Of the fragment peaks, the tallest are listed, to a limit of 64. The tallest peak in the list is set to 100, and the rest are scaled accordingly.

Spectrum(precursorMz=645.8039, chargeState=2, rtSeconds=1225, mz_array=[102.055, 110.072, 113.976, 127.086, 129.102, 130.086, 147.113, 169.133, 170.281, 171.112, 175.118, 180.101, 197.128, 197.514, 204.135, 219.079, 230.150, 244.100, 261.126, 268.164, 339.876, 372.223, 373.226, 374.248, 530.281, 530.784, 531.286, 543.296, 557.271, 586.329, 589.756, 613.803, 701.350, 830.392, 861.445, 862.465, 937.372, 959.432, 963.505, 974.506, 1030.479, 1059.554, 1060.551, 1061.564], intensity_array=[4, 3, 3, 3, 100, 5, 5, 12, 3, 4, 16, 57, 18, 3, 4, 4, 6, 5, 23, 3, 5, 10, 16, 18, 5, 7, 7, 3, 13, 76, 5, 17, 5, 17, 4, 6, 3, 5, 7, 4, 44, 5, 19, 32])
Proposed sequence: LM[Oxidation]AEEDPDKAR
Assignment confidence: 99%
Modifications: oxidation on M2 | Calculated monoisotopic mass: 1289.5922 Da | Precursor mass error: +0.8 ppm | Bond coverage: 7 of 10 | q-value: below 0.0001 | Source protein: PAT complex subunit CCDC47 (MEDL_14961, A0A8S3QXI2) | Position in protein: 299-309 | Species: Mytilus edulis | Precursor neutral mass: 1289.593 Da
Fragment matches: y5 at 586.329, y9 at 1030.479, b2 at 261.126, y3 at 374.248, b2-CH4SO at 197.128, y7 at 830.392, p-CH4SO++ at 613.803, y1 at 175.118, y8 at 959.432, y6 at 701.350, Imm-E at 102.055, b3-CH4SO at 268.164

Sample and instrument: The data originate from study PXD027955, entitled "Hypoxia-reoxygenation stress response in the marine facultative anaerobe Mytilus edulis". The specimen is from Mytilus edulis. Conditions of this sample: material: digestive gland mitochondria; extract: phosphoprotein enrichment; treatment: normoxic control. Proteins were cut into peptides with trypsin. The spectra were recorded on Q Exactive.